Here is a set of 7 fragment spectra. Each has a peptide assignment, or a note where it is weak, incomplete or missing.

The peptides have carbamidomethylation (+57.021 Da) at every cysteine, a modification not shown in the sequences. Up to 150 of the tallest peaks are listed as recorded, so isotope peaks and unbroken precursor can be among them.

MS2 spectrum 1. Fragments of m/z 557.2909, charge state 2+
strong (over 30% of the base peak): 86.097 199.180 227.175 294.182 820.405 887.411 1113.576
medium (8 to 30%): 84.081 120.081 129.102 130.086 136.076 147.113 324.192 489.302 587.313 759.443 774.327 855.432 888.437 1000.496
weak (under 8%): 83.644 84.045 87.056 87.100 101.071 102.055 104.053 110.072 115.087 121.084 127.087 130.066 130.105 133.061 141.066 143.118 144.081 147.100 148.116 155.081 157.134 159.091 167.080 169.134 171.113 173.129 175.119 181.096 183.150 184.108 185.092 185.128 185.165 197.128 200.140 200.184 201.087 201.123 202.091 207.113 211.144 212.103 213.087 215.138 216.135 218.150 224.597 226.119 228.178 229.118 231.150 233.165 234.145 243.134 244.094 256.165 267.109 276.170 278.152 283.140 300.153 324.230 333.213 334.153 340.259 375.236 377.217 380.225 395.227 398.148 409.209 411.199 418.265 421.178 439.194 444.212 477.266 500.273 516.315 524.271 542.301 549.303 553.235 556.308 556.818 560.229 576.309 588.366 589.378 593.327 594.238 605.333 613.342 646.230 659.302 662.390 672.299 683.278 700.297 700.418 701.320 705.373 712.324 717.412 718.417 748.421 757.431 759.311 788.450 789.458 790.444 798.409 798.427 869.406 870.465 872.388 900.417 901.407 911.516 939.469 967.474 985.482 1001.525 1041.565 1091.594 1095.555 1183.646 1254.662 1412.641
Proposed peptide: KDWFKDFK (fairly high)
Explained peaks:
  1113.576 prec
  820.405 b6
  294.182 y2
  147.113 y1
  129.102 y1-H2O
  120.081 imm. F
  84.081 imm. K-NH3
  130.086 y1-NH3
  276.170 y2-H2O
  870.465 y6
  967.474 b7
  705.373 b5
  985.482 y7
  159.091 imm. W
  409.209 y3
  121.084 imm. F 13C
  130.105 y1-H2O 13C
  148.116 y1 13C
  216.135 a2
  226.119 b2-H2O

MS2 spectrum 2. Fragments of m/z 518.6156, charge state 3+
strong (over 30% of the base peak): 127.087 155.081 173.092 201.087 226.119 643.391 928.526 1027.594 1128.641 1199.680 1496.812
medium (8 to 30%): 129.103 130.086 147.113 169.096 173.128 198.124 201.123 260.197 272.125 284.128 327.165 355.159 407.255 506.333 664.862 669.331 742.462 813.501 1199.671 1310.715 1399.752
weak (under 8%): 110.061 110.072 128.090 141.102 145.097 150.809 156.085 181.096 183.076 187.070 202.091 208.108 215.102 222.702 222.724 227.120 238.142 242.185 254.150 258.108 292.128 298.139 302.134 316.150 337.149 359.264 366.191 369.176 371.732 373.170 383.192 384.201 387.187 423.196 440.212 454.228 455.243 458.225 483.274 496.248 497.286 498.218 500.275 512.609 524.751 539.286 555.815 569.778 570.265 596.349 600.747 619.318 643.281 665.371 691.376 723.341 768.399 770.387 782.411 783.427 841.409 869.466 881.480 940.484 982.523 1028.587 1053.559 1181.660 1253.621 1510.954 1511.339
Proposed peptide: GPAEATVDAVHFVLK (high)
Explained peaks:
  155.081 b2
  127.087 a2
  928.526 y8
  643.391 y5
  1128.641 y10
  1027.594 y9
  226.119 b3
  201.087 int AE
  1199.680 y11
  1496.812 y14
  173.092 int AT
  147.113 y1
  173.128 int TV-CO
  506.333 y4
  1399.752 y13
  813.501 y7
  355.159 b4
  260.197 y2
  742.462 y6
  130.086 y1-NH3
  1310.715 y12-H2O
  198.124 a3
  129.103 y1-H2O
  407.255 y7++
  169.096 int PA
  664.862 y12++
  272.125 int AEA
  327.165 a4
  201.123 int TV
  384.201 int VHF
  141.102 int PA-CO
  298.139 int PAE
  145.097 int AT-CO
  1181.660 y11-H2O
  359.264 y3
  497.286 int HFVL
  302.134 int EAT
  387.187 int ATVD
  110.072 imm. H
  337.149 b4-H2O
  373.170 int AEAT
  369.176 int PAEA
  423.196 int DAVH
  156.085 b2 13C
  208.108 b3-H2O
  316.150 int TVD
  691.376 y13-H2O++
  215.102 int VD
  128.090 a2 13C
  455.243 int AVHF
  555.815 y10-H2O++
  524.751 b11++
  371.732 y6++
  227.120 b3 13C
  183.076 int AE-H2O
  242.185 y2-H2O
  202.091 int AE 13C
  187.070 int DA
  483.274 int VHFV
  512.609 prec-H2O+++

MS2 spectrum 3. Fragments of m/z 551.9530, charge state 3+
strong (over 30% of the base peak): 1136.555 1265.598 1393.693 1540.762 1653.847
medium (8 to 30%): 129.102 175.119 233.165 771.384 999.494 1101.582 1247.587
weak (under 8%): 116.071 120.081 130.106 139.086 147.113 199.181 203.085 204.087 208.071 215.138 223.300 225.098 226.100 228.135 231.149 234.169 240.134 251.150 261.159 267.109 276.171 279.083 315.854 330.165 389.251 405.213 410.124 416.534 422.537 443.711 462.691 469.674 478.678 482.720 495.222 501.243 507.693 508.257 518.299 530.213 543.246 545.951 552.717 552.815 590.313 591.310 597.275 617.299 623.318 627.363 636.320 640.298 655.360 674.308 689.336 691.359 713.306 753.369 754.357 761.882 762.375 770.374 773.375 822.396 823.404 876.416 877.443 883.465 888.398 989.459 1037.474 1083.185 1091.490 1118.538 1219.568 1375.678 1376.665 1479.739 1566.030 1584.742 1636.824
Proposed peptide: IFKEHLDGGRPGGDR (high)
Explained peaks:
  1653.847 prec
  1393.693 y13
  1540.762 y14
  1265.598 y12
  1136.555 y11
  771.384 y8
  233.165 a2
  999.494 y10
  175.119 y1
  1247.587 y12-H2O
  120.081 imm. F
  1375.678 y13-H2O
  443.711 y9++
  501.243 y5
  276.171 int FK
  518.299 b4
  1118.538 y11-H2O
  883.465 b7
  1479.739 b14
  261.159 b2
  545.951 prec-H2O+++
  762.375 y14-NH3++
  761.882 y14-H2O++
  267.109 int EH
  389.251 b3
  251.150 int HL
  234.169 a2 13C
  422.537 y12+++
  655.360 b5
  627.363 a5
  405.213 int FKE
  754.357 y8-NH3
  753.369 y8-H2O
  495.222 int EHLD

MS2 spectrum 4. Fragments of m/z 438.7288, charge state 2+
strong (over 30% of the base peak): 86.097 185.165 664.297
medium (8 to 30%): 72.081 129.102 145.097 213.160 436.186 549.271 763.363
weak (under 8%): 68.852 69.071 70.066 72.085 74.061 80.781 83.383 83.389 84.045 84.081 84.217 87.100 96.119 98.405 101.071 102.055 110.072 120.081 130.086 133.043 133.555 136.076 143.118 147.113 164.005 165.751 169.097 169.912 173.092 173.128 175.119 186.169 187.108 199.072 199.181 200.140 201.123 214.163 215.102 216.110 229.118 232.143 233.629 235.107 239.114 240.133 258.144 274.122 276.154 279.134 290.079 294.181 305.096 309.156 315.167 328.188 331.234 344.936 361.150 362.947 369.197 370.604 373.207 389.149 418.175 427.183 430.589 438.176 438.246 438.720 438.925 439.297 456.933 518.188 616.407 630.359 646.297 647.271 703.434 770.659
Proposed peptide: IVDICEK (high)
Explained peaks:
  86.097 imm. L/I
  185.165 a2
  664.297 y5
  213.160 b2
  763.363 y6
  436.186 y3
  72.081 imm. V
  129.102 y1-H2O
  549.271 y4
  147.113 y1
  84.081 imm. K-NH3
  186.169 a2 13C
  276.154 y2
  328.188 b3
  290.079 int CE
  133.043 imm. C(cam)
  389.149 int DIC
  201.123 int DI-CO
  229.118 int DI
  87.100 imm. L/I 13C
  130.086 y1-NH3
  258.144 y2-H2O
  518.188 int DICE
  102.055 imm. E
  84.045 imm. E-H2O
  214.163 b2 13C
  215.102 int VD
  647.271 y5-NH3
  418.175 y3-H2O
  274.122 int IC
  187.108 int VD-CO

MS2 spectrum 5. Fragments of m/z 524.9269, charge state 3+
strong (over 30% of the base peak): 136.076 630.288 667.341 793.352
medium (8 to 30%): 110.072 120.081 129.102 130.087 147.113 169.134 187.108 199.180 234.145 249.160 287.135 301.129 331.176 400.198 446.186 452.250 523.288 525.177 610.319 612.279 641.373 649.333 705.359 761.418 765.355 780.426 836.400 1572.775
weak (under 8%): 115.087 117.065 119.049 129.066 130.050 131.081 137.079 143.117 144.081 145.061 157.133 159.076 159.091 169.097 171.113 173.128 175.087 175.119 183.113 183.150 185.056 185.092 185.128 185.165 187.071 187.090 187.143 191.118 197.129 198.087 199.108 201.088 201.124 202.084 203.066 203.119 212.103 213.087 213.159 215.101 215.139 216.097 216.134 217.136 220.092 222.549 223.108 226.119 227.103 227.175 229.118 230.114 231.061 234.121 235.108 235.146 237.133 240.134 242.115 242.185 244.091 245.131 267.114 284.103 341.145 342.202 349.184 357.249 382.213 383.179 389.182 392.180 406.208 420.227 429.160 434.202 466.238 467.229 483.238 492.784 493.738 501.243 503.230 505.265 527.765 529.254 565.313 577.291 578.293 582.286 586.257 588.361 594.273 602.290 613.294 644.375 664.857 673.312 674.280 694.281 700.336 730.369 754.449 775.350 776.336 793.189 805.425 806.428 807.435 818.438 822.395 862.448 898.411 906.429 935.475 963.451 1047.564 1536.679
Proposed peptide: YHVTEYLGSAAFSK (high)
Explained peaks:
  667.341 y7
  136.076 imm. Y
  793.352 b6
  630.288 b5
  301.129 b2
  129.102 y1-H2O
  400.198 b3
  452.250 y4
  649.333 y7-H2O
  234.145 y2
  610.319 y6
  765.355 a6
  523.288 y5
  147.113 y1
  612.279 b5-H2O
  120.081 imm. F
  705.359 y13++
  1572.775 prec
  130.087 y1-NH3
  287.135 int GSAA
  110.072 imm. H
  780.426 y8
  201.124 int VT
  173.128 int VT-CO
  501.243 b4
  159.076 int SA
  198.087 int GSA-H2O
  602.290 a5
  216.097 int GSA
  216.134 y2-H2O
  230.114 int SAA
  137.079 imm. Y 13C
  171.113 int LG
  483.238 b4-H2O
  578.293 y11-H2O++
  235.146 y2 13C
  235.108 int FS
  145.061 int GS
  237.133 int HV
  131.081 int SA-CO
  183.113 int VT-H2O
  143.117 int LG-CO
  906.429 b7
  212.103 int SAA-H2O
  963.451 b8
  527.765 y10-H2O++
  117.065 int GS-CO

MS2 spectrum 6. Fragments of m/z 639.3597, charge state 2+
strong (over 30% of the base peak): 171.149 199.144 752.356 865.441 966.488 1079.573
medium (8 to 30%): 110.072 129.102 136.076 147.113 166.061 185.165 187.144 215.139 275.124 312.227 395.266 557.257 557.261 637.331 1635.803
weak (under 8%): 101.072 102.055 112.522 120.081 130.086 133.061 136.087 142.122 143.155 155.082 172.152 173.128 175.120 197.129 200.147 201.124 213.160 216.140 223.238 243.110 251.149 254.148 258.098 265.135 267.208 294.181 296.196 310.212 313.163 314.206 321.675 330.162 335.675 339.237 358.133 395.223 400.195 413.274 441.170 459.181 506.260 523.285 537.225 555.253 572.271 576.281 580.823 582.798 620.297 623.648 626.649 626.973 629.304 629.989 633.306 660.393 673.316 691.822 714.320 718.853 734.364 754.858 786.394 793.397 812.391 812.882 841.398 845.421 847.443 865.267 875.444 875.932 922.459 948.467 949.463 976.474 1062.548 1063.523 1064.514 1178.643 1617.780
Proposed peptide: VVITIDNQTFK (high)
Explained peaks:
  171.149 a2
  199.144 b2
  966.488 y8
  1079.573 y9
  865.441 y7
  752.356 y6
  215.139 int IT
  187.144 int IT-CO
  637.331 y5
  147.113 y1
  312.227 b3
  185.165 int VI-CO
  129.102 y1-H2O
  395.266 b4-H2O
  200.147 b2 13C
  130.086 y1-NH3
  120.081 imm. F
  413.274 b4
  172.152 a2 13C
  213.160 int VI
  296.196 int VIT-H2O
  197.129 int IT-H2O
  294.181 y2
  101.072 imm. Q
  1178.643 y10
  949.463 y8-NH3
  1062.548 y9-NH3
  314.206 int VIT
  620.297 y5-NH3
  358.133 int DNQ
  523.285 y4
  580.823 y10-H2O++
  243.110 int NQ
  506.260 y4-NH3
  459.181 int DNQT

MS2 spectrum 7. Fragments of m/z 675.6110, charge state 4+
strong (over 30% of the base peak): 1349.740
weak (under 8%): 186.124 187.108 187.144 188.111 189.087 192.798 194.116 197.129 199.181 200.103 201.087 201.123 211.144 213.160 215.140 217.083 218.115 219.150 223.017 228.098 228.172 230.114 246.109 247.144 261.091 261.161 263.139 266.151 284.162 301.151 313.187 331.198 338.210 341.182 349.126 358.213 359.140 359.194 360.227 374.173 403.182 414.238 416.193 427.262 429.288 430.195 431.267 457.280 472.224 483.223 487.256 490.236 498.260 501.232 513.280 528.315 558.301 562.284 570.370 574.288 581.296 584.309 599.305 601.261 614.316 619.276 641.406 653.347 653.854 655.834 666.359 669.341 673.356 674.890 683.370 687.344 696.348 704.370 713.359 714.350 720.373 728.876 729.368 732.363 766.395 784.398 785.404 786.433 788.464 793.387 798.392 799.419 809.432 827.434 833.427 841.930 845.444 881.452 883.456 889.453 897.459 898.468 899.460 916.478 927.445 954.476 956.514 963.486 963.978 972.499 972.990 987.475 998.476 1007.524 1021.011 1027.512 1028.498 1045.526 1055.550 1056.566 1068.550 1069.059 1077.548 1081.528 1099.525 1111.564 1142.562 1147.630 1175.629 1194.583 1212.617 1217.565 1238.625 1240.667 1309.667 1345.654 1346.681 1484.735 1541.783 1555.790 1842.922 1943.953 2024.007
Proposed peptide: SGTIMELLAEDGKPVSVDTPLFVIAP (low)
Explained peaks:
  187.108 y2
  714.350 b7-H2O
  732.363 b7
  601.261 b6-H2O
  827.434 b8-H2O
  845.444 b8
  246.109 b3
  341.182 b4-H2O
  619.276 b6
  898.468 b9-H2O
  916.478 b9
  963.486 b19-H2O++
  228.098 b3-H2O
  359.194 b4
  472.224 b5-H2O
  331.198 a4
  653.854 y25++++
  490.236 b5
  1068.550 b21-H2O++
  2024.007 b20-NH3
  1943.953 b19
  1842.922 b18
  1027.512 b10-H2O
  704.370 a7
  1045.526 b10
  188.111 y2 13C
  1541.783 b15
  1077.548 b21++
  1021.011 b20++
  1217.565 b12
  1069.059 b21-H2O++ 13C
  218.115 a3

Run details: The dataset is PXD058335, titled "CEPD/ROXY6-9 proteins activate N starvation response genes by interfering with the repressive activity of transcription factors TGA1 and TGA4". Sample: Arabidopsis thaliana. For digestion, trypsin was used. Instrument for these spectra: Q Exactive HF. Charge deconvolution was applied to those fragments whose charge was readable.